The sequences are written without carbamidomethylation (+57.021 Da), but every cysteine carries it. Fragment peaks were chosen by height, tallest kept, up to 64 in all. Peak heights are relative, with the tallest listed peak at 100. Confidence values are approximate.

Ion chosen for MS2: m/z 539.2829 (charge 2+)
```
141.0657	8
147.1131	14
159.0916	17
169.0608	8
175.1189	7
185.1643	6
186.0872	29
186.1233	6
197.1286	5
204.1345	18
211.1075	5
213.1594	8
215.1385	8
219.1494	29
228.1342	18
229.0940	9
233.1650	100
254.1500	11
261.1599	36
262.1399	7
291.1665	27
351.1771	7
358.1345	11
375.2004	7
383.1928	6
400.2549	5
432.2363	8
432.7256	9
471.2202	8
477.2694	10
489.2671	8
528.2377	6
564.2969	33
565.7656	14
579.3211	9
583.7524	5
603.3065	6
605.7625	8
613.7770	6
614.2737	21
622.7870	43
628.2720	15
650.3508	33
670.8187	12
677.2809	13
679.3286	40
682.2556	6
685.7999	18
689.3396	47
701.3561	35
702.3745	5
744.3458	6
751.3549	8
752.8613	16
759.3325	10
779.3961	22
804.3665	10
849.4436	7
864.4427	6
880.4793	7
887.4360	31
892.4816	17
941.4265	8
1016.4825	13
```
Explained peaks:
m/z 147.1131: y1
m/z 262.1399: y2
m/z 579.3211: y5
m/z 650.3508: y6
m/z 779.3961: y7
m/z 892.4816: y8
m/z 186.0872: b2
m/z 169.0608: b2-NH3
First choice: ANLEAFAVDK
Match probability: 0.90
Modified residues: none | Formula: C48H76N12O16 | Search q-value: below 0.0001 | Source protein: Kinesin-like protein (KIF5B, A0A3Q1MXL6) | Species: Bos taurus | Observed mass: 1076.551 Da

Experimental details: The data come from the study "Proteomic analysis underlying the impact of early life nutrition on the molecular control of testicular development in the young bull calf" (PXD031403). The sample was prepared from Bos taurus. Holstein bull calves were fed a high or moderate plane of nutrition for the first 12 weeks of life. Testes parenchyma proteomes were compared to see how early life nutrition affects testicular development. Sample details: material: testes parenchyma. The protease here was trypsin. How were the spectra acquired? On Q Exactive, using HCD.